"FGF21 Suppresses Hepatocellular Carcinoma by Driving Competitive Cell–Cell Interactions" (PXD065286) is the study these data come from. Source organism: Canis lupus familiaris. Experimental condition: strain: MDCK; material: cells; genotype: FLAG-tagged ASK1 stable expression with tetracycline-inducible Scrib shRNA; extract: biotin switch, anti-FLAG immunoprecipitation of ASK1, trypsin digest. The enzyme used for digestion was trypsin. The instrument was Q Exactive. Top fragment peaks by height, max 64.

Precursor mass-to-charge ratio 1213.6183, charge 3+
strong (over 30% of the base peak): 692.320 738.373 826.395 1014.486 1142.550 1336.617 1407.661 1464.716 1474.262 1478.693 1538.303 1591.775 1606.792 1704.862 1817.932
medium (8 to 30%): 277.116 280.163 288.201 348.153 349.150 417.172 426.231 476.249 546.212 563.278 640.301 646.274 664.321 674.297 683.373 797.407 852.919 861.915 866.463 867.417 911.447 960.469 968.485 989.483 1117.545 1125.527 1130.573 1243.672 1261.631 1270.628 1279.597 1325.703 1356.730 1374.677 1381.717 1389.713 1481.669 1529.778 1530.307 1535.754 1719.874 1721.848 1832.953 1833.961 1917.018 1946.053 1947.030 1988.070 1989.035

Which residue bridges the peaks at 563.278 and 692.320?
Difference 129.042, in line with glutamate (E) (residue mass 129.043).

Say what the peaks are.
mz,ion
1407.661,y12
1478.693,y13
1336.617,y11
1591.775,y14
692.320,b6
1704.862,y15
1142.550,y9
1014.486,y8
1817.932,y16
1474.262,y27^2
826.395,b15^2
738.373,y6
1279.597,y10
861.915,b16^2
426.231,int. PSLQ
288.201,y2
1261.631,y23^2
277.116,int. FE
1117.545,b10
989.483,b9
1917.018,y17
911.447,b17^2
348.153,int. AFE
1374.677,b13
476.249,b4
640.301,y10^2
349.150,int. NYA
852.919,b16-H2O^2
563.278,b5
1125.527,y9-NH3
867.417,y7
1988.070,y18

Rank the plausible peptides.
{"KAFESEPSLQSGINYAVLLLAAGHQFESSFELR": 0.99}

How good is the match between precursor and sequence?
Calculated m/z 1213.6212 implies an error of -2.4 ppm.

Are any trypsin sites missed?
The number of missed sites is 1: after K1.